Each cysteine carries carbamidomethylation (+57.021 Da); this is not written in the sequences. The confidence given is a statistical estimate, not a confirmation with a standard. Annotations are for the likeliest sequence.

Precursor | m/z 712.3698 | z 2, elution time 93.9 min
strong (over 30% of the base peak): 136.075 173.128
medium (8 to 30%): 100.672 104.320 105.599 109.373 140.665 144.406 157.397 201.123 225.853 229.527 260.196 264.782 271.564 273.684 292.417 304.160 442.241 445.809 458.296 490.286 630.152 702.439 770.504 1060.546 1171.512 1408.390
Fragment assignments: y2 at 260.196, y4 at 490.286, y6 at 702.439, y9 at 1060.546, b2 at 201.123, a2 at 173.128, Y immonium at 136.075
Call: SLYDNELVTEIK (fairly high, 90%)
Modified residues: none | Chemical formula: C63H102N14O23 | Mass error: +0.6 ppm | Bond coverage: 5 of 11 | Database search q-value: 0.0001 | Protein match: dipeptidase E (si:dkey-69o16.5, A0A671V2G5) | Residues: 97-108 | Protein's organism: Sparus aurata | Measured neutral mass: 1422.725 Da

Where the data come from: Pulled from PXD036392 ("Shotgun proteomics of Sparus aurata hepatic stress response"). Sample origin: Sparus aurata. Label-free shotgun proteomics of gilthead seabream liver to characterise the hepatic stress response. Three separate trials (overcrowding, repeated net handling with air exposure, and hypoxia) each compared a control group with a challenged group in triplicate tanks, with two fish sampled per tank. Experimental condition: material: liver; trial: net handling; time: 45 days. Digestion: trypsin. These spectra were measured on Q Exactive.